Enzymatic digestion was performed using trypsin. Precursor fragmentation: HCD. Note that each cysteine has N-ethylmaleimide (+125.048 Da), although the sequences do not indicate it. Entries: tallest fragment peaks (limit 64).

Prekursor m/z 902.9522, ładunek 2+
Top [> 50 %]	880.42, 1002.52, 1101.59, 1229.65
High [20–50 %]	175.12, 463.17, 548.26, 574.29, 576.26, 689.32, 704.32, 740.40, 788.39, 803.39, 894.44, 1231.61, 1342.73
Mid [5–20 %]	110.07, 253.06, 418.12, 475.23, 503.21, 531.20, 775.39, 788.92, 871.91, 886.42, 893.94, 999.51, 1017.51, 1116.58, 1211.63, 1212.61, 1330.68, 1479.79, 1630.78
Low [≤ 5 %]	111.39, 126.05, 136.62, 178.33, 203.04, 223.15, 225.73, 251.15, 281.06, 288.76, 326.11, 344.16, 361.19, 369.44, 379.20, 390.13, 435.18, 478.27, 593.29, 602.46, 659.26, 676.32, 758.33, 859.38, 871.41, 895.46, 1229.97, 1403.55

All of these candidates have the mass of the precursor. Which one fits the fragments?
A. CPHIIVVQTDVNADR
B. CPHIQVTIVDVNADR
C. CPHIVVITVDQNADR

Option B, CPHIQVTIVDVNADR.

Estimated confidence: firm, 99%
Assignments: 110.07 -> immonium H; 175.12 -> y1; 223.15 -> internal HI-CO; 251.15 -> internal HI; 326.11 -> b2; 344.16 -> y3-NH3; 379.20 -> internal HIQ; 435.18 -> a3; 463.17 -> b3; 475.23 -> y4; 478.27 -> internal HIQV; 548.26 -> a4; 574.29 -> y5; 576.26 -> b4; 676.32 -> a5; 689.32 -> y6; 704.32 -> b5; 740.40 -> y13++; 775.39 -> a6; 788.39 -> y7; 788.92 -> y14++; 803.39 -> b6; 886.42 -> b7-H2O; 893.94 -> p-H2O++; 894.44 -> p-NH3++; 999.51 -> b8-H2O; 1002.52 -> y9; 1017.51 -> b8; 1101.59 -> y10; 1116.58 -> b9; 1211.63 -> y11-H2O; 1212.61 -> y11-NH3; 1229.65 -> y11; 1231.61 -> b10; 1330.68 -> b11; 1342.73 -> y12; 1479.79 -> y13; 1630.78 -> b14